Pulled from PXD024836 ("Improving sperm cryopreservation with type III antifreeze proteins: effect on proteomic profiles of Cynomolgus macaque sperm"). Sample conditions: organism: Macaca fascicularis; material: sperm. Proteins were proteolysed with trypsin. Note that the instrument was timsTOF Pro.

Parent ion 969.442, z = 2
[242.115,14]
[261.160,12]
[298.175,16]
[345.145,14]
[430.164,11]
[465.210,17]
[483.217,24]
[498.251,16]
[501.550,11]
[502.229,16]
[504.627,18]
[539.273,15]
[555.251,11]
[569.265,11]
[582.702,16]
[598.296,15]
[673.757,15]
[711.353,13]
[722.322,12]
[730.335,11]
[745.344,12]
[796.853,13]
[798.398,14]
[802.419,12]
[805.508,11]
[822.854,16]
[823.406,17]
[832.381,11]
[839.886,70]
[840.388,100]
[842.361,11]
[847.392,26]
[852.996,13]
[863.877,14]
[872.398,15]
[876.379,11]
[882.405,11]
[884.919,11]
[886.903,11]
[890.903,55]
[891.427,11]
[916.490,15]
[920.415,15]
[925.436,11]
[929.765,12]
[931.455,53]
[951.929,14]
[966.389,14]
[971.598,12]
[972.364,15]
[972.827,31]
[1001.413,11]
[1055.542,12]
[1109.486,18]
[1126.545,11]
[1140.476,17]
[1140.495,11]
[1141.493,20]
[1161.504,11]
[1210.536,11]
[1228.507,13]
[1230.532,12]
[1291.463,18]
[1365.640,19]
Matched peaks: 242.115: b3-H2O, 483.217: b6-H2O, 711.353: b8, 798.398: b9, 839.886: y15(2+), 840.388: y15(2+) M+1, 1140.495: y9
Assignment: ASTPGSPLSPTEYEHFFA (0.60); else something unlisted (0.40)
Observed mass: 1936.869 Da